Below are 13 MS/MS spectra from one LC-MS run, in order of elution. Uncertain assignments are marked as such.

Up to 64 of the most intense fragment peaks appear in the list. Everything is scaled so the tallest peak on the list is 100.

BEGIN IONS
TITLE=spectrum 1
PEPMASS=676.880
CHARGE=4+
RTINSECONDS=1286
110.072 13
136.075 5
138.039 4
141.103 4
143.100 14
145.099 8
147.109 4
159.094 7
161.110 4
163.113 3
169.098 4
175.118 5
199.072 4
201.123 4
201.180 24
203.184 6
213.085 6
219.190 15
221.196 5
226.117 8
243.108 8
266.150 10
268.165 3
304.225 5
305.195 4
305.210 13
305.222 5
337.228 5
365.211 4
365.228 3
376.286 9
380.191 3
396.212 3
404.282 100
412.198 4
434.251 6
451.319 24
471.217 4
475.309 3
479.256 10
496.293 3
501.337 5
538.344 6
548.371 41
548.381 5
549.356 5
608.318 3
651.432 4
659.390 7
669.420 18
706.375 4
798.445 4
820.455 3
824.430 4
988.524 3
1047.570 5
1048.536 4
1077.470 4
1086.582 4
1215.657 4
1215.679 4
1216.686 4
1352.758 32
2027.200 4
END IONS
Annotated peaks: 110.072 imm(H), 141.103 int(PA-CO), 159.094 imm(W), 169.098 int(PA), 226.117 int(PQ), 243.108 int(NQ), 266.150 int(PPA), 268.165 int(PAV), 376.286 a1, 380.191 int(ELH), 404.282 b1, 412.198 int(PQW), 451.319 y1, 471.217 int(NQVE), 501.337 b2, 548.371 y2, 669.420 b4, 1215.679 y7, 1216.686 y7 isotope
Peptide matches:
#1 (itraq8)-VPPAVNQVELHPQWQQPK(itraq8) picked at isotope +1: 0.45
#2 (itraq8)-VPPAVN(deam)QVELHPQWQQPK(itraq8): 0.30
#3 (itraq8)-VPPAVNQ(deam)VELHPQWQQPK(itraq8): 0.05

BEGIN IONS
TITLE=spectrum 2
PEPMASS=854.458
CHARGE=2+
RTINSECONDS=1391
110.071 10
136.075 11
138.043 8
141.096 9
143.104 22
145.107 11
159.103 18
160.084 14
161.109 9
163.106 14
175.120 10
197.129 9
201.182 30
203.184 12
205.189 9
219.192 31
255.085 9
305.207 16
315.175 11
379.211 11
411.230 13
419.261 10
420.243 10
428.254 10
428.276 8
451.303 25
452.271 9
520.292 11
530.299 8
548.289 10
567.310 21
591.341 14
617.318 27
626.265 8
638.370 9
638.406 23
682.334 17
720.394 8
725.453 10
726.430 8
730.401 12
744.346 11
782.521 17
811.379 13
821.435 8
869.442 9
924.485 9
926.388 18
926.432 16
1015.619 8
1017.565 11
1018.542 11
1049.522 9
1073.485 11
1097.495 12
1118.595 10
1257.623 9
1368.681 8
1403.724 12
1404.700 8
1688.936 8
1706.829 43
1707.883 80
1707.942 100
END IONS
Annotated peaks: 567.310 b2, 682.334 b3, 782.521 y4, 811.379 b4, 926.388 b5, 1073.485 b6
Peptide matches:
#1 (itraq8)-FDDEN(deam)FIAK(itraq8): 0.45
#2 (itraq8)-FDDENFIAK(itraq8) picked at isotope +1: 0.10
The 1 Da shift has two readings: isotope or deamidation.

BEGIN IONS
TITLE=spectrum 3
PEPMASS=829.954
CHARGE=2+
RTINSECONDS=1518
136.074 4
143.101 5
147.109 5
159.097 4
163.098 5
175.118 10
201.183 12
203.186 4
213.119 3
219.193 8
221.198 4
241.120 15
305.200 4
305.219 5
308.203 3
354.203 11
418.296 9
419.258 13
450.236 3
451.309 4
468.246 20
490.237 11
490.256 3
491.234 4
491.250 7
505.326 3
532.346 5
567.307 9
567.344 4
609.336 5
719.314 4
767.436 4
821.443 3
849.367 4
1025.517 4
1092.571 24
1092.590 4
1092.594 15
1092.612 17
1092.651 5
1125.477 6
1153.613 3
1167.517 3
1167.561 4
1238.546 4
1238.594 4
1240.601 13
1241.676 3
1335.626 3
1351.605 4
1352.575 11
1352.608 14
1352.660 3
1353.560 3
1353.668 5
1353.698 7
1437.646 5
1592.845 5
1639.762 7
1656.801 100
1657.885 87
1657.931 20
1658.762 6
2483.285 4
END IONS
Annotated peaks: 136.074 imm(Y), 175.118 y1, 418.296 b1, 505.326 b2, 609.336 y5, 821.443 b5, 1025.517 y9, 1240.601 y11, 1657.885 precursor
Peptide matches:
#1 (itraq8)-ISQGMVELGYTR picked at isotope +1: 0.75

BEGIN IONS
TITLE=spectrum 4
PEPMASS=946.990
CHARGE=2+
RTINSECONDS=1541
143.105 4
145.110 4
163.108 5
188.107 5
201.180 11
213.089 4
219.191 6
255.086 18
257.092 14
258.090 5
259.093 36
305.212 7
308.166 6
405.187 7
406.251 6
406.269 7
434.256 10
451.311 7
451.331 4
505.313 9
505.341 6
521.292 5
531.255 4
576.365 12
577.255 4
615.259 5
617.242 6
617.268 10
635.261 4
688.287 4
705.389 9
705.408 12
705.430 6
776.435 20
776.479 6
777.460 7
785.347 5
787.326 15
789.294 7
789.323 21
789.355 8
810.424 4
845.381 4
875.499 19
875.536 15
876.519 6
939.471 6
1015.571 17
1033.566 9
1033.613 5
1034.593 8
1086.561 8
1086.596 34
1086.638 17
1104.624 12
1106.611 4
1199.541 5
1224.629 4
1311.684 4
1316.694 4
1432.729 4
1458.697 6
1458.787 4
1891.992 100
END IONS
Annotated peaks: 305.212 tag ion, 406.251 a1, 434.256 b1, 451.311 y1, 521.292 b2, 810.424 b5, 939.471 b6, 1199.541 b8, 1224.629 y8
Peptide matches:
#1 (itraq8)-ESFAAEMELEK(itraq8) picked at isotope +1: 0.75

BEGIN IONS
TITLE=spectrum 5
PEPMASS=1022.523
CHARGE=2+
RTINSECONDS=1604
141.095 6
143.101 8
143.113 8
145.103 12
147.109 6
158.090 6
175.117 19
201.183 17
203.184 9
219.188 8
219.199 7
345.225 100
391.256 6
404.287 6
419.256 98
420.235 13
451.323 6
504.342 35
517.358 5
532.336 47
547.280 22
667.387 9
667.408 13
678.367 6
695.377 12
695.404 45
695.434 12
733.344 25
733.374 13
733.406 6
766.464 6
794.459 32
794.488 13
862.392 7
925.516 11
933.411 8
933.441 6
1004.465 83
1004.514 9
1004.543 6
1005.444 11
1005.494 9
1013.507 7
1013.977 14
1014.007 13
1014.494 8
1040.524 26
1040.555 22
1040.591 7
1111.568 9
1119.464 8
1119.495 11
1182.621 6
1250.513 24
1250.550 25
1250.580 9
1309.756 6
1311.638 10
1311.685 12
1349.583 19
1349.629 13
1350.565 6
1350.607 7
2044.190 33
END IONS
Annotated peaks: 158.090 y1-NH3, 175.117 y1, 345.225 y3, 391.256 a1, 419.256 b1, 504.342 a2, 532.336 b2, 547.280 y5, 667.408 a3, 678.367 b3-NH3, 695.404 b3, 733.344 y7, 794.459 b4, 862.392 y8, 925.516 b5, 933.441 y9, 1004.465 y10, 1013.507 precursor-H2O²⁺, 1013.977 precursor-NH3²⁺, 1014.007 precursor-H2O²⁺ isotope, 1040.524 b6, 1111.568 b7, 1119.495 y11, 1182.621 b8, 1250.550 y12, 1311.638 b9, 1349.583 y13
Peptide matches:
#1 (itraq8)-NLYVMDAAEGESN(deam)GLR: 0.90
Formula: C79[13C]7H138N23[15N]O31S
Calculated monoisotopic mass: 2042.9886 Da
Backbone bonds with an ion: 12 of 15

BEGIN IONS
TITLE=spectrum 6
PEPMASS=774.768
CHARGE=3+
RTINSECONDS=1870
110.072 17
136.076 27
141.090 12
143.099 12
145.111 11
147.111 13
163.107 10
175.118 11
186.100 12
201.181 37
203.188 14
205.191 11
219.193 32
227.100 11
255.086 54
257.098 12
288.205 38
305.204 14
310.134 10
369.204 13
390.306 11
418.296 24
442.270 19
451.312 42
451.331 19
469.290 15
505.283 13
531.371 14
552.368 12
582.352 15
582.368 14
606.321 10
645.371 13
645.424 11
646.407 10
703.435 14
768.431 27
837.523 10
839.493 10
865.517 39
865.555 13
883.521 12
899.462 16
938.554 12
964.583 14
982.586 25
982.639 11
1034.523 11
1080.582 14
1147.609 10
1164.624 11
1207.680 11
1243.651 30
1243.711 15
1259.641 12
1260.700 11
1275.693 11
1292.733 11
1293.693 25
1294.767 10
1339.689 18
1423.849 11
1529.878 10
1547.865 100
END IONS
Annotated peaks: 110.072 imm(H), 390.306 a1, 418.296 b1, 442.270 b5²⁺, 451.312 y1, 531.371 b2, 582.352 y2, 645.424 b3, 768.431 y4, 865.517 b5-H2O, 883.521 b5, 899.462 y5, 964.583 b6-H2O, 982.586 b6, 1292.733 b9-NH3, 1339.689 y9
Peptide matches:
#1 (itraq8)-IINHTVPETLMADMK(itraq8) picked at isotope +1: 0.99
Formula: C88[13C]14H173N25[15N]2O29S2
Calculated monoisotopic mass: 2320.2744 Da
Backbone bonds with an ion: 9 of 14
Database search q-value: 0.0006

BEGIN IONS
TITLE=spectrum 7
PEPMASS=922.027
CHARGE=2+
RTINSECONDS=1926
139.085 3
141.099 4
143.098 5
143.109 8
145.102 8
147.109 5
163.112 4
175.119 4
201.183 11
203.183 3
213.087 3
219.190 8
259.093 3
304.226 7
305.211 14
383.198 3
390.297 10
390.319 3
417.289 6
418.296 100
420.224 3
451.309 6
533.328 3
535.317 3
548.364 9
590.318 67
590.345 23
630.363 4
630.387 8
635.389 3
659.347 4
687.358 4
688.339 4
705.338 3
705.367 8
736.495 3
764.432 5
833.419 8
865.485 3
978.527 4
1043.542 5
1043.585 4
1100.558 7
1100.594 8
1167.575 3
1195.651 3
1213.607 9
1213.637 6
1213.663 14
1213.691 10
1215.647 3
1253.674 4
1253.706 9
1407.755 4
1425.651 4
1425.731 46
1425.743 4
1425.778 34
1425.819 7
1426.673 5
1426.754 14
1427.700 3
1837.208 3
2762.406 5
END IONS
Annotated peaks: nothing assigned
Peptide matches: unknown

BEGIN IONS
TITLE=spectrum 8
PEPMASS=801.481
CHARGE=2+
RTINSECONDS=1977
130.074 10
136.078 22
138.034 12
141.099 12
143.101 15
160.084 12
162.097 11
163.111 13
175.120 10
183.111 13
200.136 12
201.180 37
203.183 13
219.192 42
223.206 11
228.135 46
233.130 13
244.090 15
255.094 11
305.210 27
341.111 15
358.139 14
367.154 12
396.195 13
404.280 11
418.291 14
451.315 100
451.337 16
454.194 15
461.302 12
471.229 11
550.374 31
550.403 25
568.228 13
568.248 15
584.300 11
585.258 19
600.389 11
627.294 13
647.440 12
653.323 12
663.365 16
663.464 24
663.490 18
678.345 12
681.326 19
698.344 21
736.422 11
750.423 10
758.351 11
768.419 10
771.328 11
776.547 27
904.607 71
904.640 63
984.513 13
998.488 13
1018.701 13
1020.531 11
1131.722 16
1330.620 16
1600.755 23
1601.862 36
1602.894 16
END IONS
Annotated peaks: 200.136 a2, 228.135 b2, 305.210 tag ion, 451.315 y1, 454.194 b4-NH3, 550.374 y2, 568.228 b5-NH3, 585.258 b5, 663.464 y3, 681.326 b6-NH3, 698.344 b6, 776.547 y4, 904.607 y6, 1131.722 y8
Peptide matches:
#1 NLDQNIGALLVK(itraq8): 0.99
Formula: C64[13C]7H124N19[15N]O21
Calculated monoisotopic mass: 1600.9455 Da
Backbone bonds with an ion: 8 of 11
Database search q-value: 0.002

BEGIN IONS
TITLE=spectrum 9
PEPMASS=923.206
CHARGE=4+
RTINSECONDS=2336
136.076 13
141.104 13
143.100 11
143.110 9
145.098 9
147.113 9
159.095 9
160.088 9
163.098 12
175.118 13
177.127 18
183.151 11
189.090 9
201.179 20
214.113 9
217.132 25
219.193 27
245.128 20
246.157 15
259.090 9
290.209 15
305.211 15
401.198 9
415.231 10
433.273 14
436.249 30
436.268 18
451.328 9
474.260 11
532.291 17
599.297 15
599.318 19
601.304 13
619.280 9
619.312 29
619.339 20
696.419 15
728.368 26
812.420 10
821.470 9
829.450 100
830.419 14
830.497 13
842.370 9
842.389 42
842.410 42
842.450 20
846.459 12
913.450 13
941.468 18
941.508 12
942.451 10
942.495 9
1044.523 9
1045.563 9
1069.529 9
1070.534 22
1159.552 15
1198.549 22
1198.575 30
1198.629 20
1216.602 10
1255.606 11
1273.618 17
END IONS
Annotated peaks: 136.076 imm(Y), 175.118 y1, 217.132 int(PF-CO), 245.128 int(PF), 246.157 y2, 305.211 tag ion, 415.231 y8²⁺, 436.249 b1, 532.291 y5, 599.318 b2, 601.304 y6-H2O, 619.312 y6, 728.368 b3, 812.420 y8-NH3, 829.450 y8, 842.410 b4, 941.468 b5, 1069.529 b6, 1159.552 y11, 1198.575 b7, 1216.602 y12, 1255.606 y13-H2O, 1273.618 y13
Peptide matches:
#1 (itraq8)-MYENVQEPFLNATTMAGNTGGNN(deam)TPLSGTQAR: 0.45
#2 (itraq8)-MYENVQEPFLNATTMAGNTGGN(deam)NTPLSGTQAR: 0.40

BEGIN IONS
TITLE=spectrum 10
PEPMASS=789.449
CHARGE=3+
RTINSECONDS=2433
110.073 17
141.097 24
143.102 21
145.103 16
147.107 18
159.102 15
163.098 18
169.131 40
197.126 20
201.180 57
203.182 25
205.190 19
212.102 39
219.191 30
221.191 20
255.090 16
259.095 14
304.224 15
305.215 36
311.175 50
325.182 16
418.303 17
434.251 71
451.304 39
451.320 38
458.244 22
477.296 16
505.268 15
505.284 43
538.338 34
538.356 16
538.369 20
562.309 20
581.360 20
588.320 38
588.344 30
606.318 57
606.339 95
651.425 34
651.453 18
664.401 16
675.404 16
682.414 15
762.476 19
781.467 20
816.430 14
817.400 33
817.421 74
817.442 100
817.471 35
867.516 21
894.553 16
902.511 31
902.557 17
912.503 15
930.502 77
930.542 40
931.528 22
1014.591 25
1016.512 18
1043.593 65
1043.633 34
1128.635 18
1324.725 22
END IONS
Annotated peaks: 110.073 imm(H), 305.215 tag ion, 418.303 b1, 451.320 y1, 538.356 y2, 581.360 b2, 664.401 b3-H2O, 675.404 y3, 682.414 b3, 781.467 b4, 894.553 b5, 1016.512 y6
Peptide matches:
#1 (itraq8)-LYTVLVENLPEDHSK(itraq8) picked at isotope +1: 0.70
#2 (itraq8)-LYTVLVEN(deam)LPEDHSK(itraq8): 0.15
The 1 Da shift has two readings: isotope or deamidation.

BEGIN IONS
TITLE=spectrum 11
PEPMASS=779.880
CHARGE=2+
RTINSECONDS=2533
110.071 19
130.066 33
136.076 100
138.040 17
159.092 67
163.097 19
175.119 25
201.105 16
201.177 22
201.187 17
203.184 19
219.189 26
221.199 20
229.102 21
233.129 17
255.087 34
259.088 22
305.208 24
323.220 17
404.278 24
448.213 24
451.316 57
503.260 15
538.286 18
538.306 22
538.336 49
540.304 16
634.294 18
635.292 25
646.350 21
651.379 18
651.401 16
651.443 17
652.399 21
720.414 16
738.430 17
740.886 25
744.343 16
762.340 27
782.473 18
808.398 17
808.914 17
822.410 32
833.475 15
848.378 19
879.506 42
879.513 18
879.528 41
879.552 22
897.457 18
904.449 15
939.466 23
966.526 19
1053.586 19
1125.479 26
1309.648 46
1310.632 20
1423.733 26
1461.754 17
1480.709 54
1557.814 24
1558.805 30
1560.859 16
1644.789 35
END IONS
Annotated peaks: 136.076 imm(Y), 159.092 imm(W), 175.119 y1, 448.213 y4, 634.294 y5, 744.343 y6-H2O, 762.340 y6, 1125.479 y9
Peptide matches:
#1 (itraq8)-EEAYQWSEGR: 0.60

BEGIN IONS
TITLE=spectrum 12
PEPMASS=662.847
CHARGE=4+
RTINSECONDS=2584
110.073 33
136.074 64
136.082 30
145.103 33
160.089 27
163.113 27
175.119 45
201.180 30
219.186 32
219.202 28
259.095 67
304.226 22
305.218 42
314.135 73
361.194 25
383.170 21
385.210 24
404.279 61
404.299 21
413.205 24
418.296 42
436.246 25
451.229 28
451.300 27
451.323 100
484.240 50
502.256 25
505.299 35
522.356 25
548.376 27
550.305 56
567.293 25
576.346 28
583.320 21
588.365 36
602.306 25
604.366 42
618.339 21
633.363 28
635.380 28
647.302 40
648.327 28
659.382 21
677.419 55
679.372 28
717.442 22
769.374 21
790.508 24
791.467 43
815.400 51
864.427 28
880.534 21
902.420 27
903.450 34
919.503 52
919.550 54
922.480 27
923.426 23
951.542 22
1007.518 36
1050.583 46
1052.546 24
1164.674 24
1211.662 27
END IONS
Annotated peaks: 175.119 y1, 404.279 b1, 588.365 b3-H2O, 647.302 y7, 677.419 b4, 790.508 b5, 815.400 y9, 902.420 y10, 919.550 b6, 1050.583 b7
Peptide matches:
#1 (itraq8)-VTTAIEMLPTDVAVSPAGTAGEGR picked at isotope +1: 0.90
Formula: C106[13C]7H191N30[15N]O39S
Calculated monoisotopic mass: 2646.3841 Da
Backbone bonds with an ion: 9 of 23
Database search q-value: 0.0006

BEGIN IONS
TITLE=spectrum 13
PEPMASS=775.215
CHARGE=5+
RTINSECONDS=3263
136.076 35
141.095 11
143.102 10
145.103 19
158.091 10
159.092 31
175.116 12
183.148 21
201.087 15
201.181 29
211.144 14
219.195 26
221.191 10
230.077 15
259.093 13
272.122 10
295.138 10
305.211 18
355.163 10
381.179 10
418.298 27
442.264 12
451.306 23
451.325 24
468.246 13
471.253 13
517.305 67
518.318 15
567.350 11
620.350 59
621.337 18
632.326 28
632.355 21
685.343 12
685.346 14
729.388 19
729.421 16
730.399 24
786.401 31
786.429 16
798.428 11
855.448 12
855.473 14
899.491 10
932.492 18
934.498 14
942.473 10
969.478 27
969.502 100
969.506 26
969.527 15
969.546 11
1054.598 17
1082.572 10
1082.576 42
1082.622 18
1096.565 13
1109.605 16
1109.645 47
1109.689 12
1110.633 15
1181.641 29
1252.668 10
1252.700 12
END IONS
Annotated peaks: 158.091 y1-NH3, 175.116 y1, 272.122 int(DGV), 305.211 tag ion, 442.264 b1, 517.305 y5, 632.326 y6, 685.346 b4, 729.388 y7, 786.401 y8, 798.428 b5, 855.473 b6, 899.491 y9, 969.506 b7, 1082.572 y21²⁺, 1082.576 b8, 1109.645 y11, 1181.641 b9, 1252.700 b10
Peptide matches:
#1 (itraq8)-HAGDLGNIVANADGVAEATIVDNQIPLIGPN(deam)SVVGR: 0.90
Formula: C160[13C]7H275N48[15N]O56
Calculated monoisotopic mass: 3871.0382 Da
Backbone bonds with an ion: 16 of 35
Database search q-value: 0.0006

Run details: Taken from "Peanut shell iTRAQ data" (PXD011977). The sample analysed here came from Arachis hypogaea. Experimental condition: run type: fraction series; material: shell; extract: high-pH reversed-phase peptide fraction; itraq channels: mixed treatment conditions. The enzyme used for digestion was trypsin. Note that the instrument was TripleTOF 5600.